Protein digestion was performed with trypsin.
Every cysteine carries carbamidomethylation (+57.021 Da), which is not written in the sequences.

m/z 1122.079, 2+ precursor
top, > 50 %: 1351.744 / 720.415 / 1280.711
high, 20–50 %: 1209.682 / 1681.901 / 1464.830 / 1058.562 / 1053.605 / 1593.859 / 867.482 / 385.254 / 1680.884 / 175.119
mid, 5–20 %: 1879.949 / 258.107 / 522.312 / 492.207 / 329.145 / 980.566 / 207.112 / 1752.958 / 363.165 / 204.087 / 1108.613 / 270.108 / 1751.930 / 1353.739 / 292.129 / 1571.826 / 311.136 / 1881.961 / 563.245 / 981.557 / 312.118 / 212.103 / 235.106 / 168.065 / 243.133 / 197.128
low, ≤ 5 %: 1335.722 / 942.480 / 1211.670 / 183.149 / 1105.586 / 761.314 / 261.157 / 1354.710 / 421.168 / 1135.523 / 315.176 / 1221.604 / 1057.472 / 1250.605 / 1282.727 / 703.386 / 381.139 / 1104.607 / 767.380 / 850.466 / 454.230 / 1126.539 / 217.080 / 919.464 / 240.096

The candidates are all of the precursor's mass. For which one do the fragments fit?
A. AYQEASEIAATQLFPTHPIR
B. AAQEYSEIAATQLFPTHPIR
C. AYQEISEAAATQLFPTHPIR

A
How many b and y ions does each candidate match? 19 for A, 15 for B and 15 for C.

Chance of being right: 0.99
Assignments: y_1 at 175.12, y_3 at 385.25, y_4 at 522.31, y_6 at 720.42, y_7 at 867.48, y_8 at 980.57, y_9 at 1108.61, y_10 at 1209.68, y_11 at 1280.71, y_12 at 1351.74, y_13 at 1464.83, y_14 at 1593.86, y_15 at 1680.88, y_16 at 1751.93, b_2 at 235.11, b_3 at 363.17, b_4 at 492.21, b_5 at 563.25, b_11 at 1135.52, y_6-NH3 at 703.39, y_7-NH3 at 850.47, b_7-H2O at 761.31, a_2 at 207.11, internal SE at 217.08, internal QE-H2O at 240.10, internal EI at 243.13, internal QE at 258.11, internal LF at 261.16, internal YQ at 292.13, internal QEA-H2O at 311.14, internal QEA at 329.15, internal YQE at 421.17, y_15 isotope at 1681.90